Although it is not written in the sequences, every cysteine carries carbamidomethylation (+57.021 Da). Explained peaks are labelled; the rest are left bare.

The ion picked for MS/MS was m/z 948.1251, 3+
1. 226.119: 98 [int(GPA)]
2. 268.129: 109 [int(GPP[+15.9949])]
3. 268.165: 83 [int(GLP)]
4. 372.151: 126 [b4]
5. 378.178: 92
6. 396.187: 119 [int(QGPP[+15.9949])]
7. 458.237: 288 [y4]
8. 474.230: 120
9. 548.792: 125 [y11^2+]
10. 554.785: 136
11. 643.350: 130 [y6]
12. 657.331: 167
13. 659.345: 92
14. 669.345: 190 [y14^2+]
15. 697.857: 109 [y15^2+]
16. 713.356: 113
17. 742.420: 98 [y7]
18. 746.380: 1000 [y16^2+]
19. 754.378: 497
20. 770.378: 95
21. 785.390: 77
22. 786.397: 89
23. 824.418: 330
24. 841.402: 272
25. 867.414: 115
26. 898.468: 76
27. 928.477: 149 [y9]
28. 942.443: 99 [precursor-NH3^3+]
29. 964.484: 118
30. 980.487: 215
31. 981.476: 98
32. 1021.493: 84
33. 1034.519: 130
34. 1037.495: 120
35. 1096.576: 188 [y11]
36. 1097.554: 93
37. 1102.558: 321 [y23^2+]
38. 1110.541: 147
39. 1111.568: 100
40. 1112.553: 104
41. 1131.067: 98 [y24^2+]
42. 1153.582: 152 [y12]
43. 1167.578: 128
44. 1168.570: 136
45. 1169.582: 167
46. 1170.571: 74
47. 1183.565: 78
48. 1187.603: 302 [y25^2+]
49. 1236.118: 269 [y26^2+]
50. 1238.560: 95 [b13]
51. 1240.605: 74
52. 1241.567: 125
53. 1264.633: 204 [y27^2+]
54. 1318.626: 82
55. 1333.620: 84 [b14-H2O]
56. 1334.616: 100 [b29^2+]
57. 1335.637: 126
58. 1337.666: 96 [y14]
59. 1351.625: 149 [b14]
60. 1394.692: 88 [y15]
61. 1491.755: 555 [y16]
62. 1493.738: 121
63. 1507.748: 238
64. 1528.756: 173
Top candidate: GEQGPP[+15.9949]GPP[+15.9949]GFQGLPGPSGPAGEVGKPGER (leaning)
Neutral mass: 2841.353 Da

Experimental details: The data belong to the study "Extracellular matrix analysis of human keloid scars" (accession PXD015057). The analysed material came from Homo sapiens. The sample: material: dermis (de-epithelialized skin); extract: 4 M guanidine hydrochloride (integral ECM fraction). The enzyme used for digestion was trypsin. Run on Q Exactive.